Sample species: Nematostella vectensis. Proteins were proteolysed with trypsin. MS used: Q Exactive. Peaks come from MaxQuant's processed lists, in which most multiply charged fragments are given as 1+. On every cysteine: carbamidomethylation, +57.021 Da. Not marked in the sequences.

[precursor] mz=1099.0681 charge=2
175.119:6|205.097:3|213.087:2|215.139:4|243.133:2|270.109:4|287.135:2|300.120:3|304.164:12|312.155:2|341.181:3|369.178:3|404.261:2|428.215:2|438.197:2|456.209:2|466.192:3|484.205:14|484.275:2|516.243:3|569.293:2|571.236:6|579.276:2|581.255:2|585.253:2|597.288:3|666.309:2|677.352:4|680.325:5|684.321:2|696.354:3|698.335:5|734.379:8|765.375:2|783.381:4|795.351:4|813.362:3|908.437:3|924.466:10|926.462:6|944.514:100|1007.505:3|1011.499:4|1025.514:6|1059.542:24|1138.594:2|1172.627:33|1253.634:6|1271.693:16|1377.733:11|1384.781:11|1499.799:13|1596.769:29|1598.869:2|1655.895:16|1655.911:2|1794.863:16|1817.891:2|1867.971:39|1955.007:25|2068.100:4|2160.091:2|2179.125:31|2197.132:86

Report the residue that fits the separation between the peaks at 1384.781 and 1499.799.
Spacing 115.018 -> aspartate (D), residue mass 115.027.

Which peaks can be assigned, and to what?
175.119 y1+; 404.261 y3+; 677.352 y6+; 734.379 y7+; 944.514 y9+; 1059.542 y10+; 1172.627 y11+; 1271.693 y12+; 1384.781 y13+; 1499.799 y14+; 1598.869 y15+; 1655.895 y16+; 1867.971 y18+; 1955.007 y19+; 2068.100 y20+; 243.133 b2+; 698.335 b7+; 813.362 b8+; 1025.514 b10+; 1138.594 b11+; 1253.634 b12+; 312.155 b3-H2O+; 581.255 b6-H2O+; 680.325 b7-H2O+; 795.351 b8-H2O+; 908.437 b9-H2O+; 1007.505 b10-H2O+; 215.139 a2+; 2197.132 parent+; 213.087 internal-PD; 270.109 internal-PDG; 300.120 internal-SPD; 369.178 internal-PDGV; 484.205 internal-PDGVD; 597.288 internal-PDGVDL

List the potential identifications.
#1 EISPDGVDLVLDPLGGSETKR (very high, 99%)

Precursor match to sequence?
Expected m/z 1099.0710; deviation -2.6 ppm.